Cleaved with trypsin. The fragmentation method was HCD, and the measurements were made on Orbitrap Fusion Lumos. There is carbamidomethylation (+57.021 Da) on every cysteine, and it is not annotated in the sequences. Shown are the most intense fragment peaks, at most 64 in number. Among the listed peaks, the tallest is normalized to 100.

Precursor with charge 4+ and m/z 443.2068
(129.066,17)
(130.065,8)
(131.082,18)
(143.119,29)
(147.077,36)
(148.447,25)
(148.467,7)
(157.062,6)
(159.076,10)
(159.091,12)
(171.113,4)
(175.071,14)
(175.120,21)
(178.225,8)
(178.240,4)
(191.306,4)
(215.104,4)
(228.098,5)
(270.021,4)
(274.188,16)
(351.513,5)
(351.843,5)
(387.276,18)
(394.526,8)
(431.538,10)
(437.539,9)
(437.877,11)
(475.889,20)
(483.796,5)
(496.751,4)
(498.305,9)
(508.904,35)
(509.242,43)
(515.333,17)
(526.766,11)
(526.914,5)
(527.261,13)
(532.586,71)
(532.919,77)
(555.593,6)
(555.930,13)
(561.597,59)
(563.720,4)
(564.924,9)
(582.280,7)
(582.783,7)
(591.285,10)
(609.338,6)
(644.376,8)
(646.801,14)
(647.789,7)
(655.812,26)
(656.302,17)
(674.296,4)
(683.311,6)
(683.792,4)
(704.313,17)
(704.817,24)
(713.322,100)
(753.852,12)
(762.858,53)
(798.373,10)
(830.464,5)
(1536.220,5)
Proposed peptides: {"SSAVDEEALWEQLVR + a calcium ion in place of two protons (+37.947 Da) (site open)": "90%"}
Neutral mass: 1768.798 Da
Explained peaks: 131.082 internal SA-CO; 143.119 internal AV-CO; 147.077 a2+; 157.062 b2-H2O+; 159.076 internal SA; 159.091 imm(W); 171.113 internal AV; 175.071 b2+; 175.120 y1+; 215.104 internal VD; 228.098 b3-H2O+; 274.188 y2+; 387.276 y3+; 498.305 y4-NH3+; 515.333 y4+; 582.280 y9-H2O++; 582.783 y9-NH3++; 591.285 y9++; 644.376 y5+; 646.801 y10-H2O++; 655.812 y10++; 704.313 y11-H2O++; 704.817 y11-NH3++; 713.322 y11++; 753.852 y12-H2O++; 762.858 y12++; 798.373 y13++; 830.464 y6+